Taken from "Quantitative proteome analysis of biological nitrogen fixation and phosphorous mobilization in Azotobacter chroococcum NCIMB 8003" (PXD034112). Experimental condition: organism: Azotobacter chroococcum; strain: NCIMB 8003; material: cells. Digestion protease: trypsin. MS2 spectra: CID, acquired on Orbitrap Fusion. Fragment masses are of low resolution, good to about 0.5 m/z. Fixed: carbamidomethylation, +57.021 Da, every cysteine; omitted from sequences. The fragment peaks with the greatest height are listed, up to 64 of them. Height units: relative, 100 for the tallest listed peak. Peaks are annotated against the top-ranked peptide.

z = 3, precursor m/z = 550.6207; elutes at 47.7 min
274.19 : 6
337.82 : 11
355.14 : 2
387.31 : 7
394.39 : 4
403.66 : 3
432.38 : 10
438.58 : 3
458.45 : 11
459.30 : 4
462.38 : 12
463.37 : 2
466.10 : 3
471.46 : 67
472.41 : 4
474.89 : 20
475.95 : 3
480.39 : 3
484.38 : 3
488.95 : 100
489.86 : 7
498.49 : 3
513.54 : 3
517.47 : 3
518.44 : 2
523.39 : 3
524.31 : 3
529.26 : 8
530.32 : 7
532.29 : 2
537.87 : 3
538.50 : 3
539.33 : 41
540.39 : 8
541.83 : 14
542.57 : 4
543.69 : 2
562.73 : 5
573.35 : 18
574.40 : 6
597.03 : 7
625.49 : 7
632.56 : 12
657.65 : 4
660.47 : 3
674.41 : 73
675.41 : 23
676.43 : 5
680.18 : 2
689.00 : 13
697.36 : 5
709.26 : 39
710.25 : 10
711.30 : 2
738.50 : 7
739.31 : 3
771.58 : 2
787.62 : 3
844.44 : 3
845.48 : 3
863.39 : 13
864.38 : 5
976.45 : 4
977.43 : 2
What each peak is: y2 274.19, y6^2+ 337.82, b8^2+ 355.14, y3 387.31, b9^2+ 403.66, b10^2+ 432.38, y4 458.45, y4 isotope 459.30, y9-H2O^2+ 462.38, y9^2+ 471.46, b11^2+ 488.95, b6 523.39, b12^2+ 539.33, y5 573.35, y5 isotope 574.40, b14^2+ 632.56, y6 674.41, y6 isotope 675.41, b15^2+ 689.00, b8 709.26, b8 isotope 710.25, b16^2+ 738.50, y7 787.62, y8 844.44, b10 863.39, b10 isotope 864.38, b11 976.45, b11 isotope 977.43
ID: DAGHAAGEPGITDALVR, probability 99%
Error: +14.1 ppm | Explained intensity: 75%